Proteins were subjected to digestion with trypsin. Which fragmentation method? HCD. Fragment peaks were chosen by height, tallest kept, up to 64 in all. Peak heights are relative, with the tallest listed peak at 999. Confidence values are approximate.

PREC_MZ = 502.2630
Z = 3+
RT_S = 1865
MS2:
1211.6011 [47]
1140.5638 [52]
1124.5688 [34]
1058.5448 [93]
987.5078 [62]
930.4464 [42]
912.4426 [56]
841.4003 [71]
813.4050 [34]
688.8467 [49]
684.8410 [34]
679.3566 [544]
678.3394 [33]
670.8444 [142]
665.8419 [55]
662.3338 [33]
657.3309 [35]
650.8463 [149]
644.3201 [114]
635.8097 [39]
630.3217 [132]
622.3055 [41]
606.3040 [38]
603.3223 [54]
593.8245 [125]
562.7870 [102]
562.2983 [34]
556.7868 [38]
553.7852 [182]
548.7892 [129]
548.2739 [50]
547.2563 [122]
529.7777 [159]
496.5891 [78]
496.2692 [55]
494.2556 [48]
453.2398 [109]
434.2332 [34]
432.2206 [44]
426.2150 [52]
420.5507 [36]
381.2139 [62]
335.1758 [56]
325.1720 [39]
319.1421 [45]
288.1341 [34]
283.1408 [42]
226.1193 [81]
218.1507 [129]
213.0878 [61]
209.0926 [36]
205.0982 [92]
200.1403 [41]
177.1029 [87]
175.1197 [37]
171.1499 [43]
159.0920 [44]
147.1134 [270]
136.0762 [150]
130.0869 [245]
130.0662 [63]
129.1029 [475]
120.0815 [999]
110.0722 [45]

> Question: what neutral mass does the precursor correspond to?
M = (m/z − 1.00728) × 3 = 1503.767 Da.

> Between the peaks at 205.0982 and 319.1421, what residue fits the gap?
The residue mass of asparagine (N) is 114.0429, which matches the gap of 114.0439.

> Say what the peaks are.
147.1134  y1
218.1507  y2
381.2139  y3
987.5078  y7
494.2556  y7^2+
1058.5448  y8
529.7777  y8^2+
593.8245  y9^2+
650.8463  y10^2+
434.2332  y10^3+
679.3566  y11^2+
453.2398  y11^3+
205.0982  b2
319.1421  b3
1124.5688  b9
562.7870  b9^2+
644.3201  b10^2+
129.1029  y1-18
130.0869  y1-17
200.1403  y2-18
670.8444  y11-17^2+
553.7852  b9-18^2+
635.8097  b10-17^2+
177.1029  a2
496.5891  p-17^3+
288.1341  int TW
120.0815  immonium F
136.0762  immonium Y
159.0920  immonium W

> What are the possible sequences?
#1 FGNKAYRTWYAK - 0.99